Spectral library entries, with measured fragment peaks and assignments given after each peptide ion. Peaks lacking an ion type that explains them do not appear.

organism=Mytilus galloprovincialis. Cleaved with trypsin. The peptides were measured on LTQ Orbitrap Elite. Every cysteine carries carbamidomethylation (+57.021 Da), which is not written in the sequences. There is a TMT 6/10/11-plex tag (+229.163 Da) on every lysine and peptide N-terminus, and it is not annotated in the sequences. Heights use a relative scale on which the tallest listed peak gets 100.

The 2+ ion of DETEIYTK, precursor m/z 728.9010
> 102.0543[4] E immonium
> 136.0753[8] Y immonium
> 230.1702[100] cleaved tag
> 345.1972[31] b1
> 376.2758[32] y1
> 446.2452[19] a2
> 474.2394[23] b2
> 477.3234[17] y2
> 547.2908[6] a3
> 575.2871[18] b3
> 640.3871[37] y3
> 676.3364[29] a4
> 686.3156[6] b4-H2O
> 704.3299[86] b4
> 753.4667[8] y4
> 789.4227[13] a5
> 817.4142[33] b5
> 882.5124[8] y5
> 980.4740[16] b6
> 983.5531[6] y6
> 1081.5256[4] b7
Est. probability: 99%

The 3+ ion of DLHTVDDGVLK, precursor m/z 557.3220
> 110.0710[67] H immonium
> 173.1284[15] internal TV-CO
> 201.1231[3] internal TV
> 221.1033[2] internal HT-H2O
> 230.1702[36] cleaved tag
> 231.0613[2] internal DD
> 239.1138[2] internal HT
> 251.1506[3] internal LH
> 288.0817[5] internal DDG
> 345.1968[62] b1
> 376.2753[44] y1
> 430.2857[29] a2
> 458.2810[100] b2
> 489.3591[58] y2
> 504.2517[3] b7-H2O²⁺
> 513.2576[3] b7²⁺
> 567.3450[48] a3
> 588.4282[6] y3
> 595.3400[72] b3
> 645.4497[19] y4
> 668.3909[12] a4
> 678.3760[31] b4-H2O
> 696.3846[26] b4
> 760.4783[9] y5
> 875.5028[18] y6
> 892.4706[6] b6-H2O
> 910.4814[6] b6
Est. probability: 99%

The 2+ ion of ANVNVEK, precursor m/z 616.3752
> 230.1703[100] cleaved tag
> 273.2124[22] a1
> 301.2076[27] b1
> 328.1627[3] internal NVN
> 376.2761[26] y1
> 387.2560[9] a2
> 415.2505[46] b2
> 486.3242[25] a3
> 505.3183[22] y2
> 514.3186[18] b3
> 600.3682[7] a4
> 604.3871[12] y3
> 611.3352[2] b4-NH3
> 628.3618[48] b4
> 699.4355[12] a5
> 701.4016[3] y4-NH3
> 718.4307[21] y4
> 727.4303[14] b5
> 817.4993[6] y5
> 839.4426[2] b6-NH3
> 856.4723[12] b6
> 931.5436[9] y6
> 1231.7393[25] precursor
Est. probability: 99%

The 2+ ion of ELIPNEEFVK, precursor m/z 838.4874
> 120.0807[11] F immonium
> 230.1702[71] cleaved tag
> 331.2177[20] a1
> 341.1460[11] internal PNE
> 359.2125[91] b1
> 376.2758[22] y1
> 444.3017[24] a2
> 470.1859[12] internal PNEE
> 472.2967[100] b2
> 475.3440[12] y2
> 557.3860[11] a3
> 585.3814[39] b3
> 617.2551[4] internal PNEEF
> 622.4115[12] y3
> 751.4528[6] y4
> 880.4934[5] y5
> 994.5325[7] y6
> 1074.5708[5] y7-NH3
> 1091.5946[29] y7
Est. probability: 99%